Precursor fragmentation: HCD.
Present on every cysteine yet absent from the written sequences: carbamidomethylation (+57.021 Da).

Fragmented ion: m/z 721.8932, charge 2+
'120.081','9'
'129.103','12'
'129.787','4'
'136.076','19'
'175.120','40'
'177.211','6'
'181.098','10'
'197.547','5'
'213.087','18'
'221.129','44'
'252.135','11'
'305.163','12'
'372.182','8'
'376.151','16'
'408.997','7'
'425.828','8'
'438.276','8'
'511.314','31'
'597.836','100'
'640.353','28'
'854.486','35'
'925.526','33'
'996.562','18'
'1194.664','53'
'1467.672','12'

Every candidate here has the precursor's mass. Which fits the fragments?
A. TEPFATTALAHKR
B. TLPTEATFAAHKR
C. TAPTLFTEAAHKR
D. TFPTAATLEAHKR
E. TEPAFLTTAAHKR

Choice D, TFPTAATLEAHKR.

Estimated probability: 99%
Peak identities: y11++ = 597.836; y11+ = 1194.664; a2+ = 221.129; y1+ = 175.120; y7+ = 854.486; y8+ = 925.526; y4+ = 511.314; y5+ = 640.353; y9+ = 996.562; Imm-F = 120.081